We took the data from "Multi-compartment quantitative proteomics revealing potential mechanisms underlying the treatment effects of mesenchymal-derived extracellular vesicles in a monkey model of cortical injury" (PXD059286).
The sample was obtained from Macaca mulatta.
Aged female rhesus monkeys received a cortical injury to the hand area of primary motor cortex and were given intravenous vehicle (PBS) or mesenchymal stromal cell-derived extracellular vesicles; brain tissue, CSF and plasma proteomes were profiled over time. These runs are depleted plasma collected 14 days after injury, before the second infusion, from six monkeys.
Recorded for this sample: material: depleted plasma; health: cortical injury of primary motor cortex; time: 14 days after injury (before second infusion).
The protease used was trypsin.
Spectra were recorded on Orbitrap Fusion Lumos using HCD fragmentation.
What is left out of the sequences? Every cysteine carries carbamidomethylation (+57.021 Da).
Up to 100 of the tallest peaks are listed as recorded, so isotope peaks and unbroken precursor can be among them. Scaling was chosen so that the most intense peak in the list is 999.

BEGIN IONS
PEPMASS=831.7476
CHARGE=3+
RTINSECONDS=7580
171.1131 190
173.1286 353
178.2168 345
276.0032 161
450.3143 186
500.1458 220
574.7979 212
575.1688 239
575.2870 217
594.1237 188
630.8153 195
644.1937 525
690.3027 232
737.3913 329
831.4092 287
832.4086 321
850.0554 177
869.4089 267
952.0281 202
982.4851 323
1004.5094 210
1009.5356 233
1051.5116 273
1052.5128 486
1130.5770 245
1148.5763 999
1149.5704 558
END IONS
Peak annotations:
y7 737.39
y9 1051.51
y10 1148.58
y10^2+ 574.80
b7 869.41
b8 982.49
y10-18 1130.58
y10 13C 1149.57
Top hit: KAFCSFQIYTVPWQGTMTLSK
How sure: 90%
Elemental formula: C115H173N27O31S2
Explained intensity: 39%
Bond coverage: 5 of 20
Order taken from the database: K1-Q7, Y9-V11, W13-Q14, G15-K21